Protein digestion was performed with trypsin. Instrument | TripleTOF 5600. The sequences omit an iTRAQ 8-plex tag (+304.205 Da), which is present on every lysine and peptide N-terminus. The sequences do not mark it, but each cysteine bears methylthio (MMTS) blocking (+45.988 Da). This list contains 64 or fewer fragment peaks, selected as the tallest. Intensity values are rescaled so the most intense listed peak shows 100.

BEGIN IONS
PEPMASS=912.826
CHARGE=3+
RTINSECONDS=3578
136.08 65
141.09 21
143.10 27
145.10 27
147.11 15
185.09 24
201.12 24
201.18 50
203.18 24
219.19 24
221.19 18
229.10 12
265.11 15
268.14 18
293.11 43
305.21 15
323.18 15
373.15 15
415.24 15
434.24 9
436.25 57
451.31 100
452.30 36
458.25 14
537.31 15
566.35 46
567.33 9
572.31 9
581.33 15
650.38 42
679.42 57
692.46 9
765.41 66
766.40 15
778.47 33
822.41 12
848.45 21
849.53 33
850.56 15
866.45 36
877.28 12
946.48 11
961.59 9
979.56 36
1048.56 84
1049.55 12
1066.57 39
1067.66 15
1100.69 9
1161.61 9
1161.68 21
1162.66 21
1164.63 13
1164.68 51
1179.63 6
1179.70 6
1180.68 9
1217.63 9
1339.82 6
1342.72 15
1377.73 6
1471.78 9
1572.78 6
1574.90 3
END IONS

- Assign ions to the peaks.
  136.08: imm. Y
293.11: int(YE)
305.21: cleaved tag
373.15: int(PSMG)
436.25: b1
451.31: y1
537.31: b2
566.35: y2
650.38: b3
679.42: y3
765.41: b4
848.45: b5-H2O
849.53: y5
866.45: b5
979.56: b6
1048.56: b7-H2O
1066.57: b7
1164.68: y8
1342.72: b9
1377.73: y10-NH3
1471.78: b10

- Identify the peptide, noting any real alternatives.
  MTLDTLSIYETPSMGLLDK
Estimated confidence: confident

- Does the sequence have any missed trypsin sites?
  No.

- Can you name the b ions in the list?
  b1, b2, b3, b4, b5, b6, b7, b9 and b10.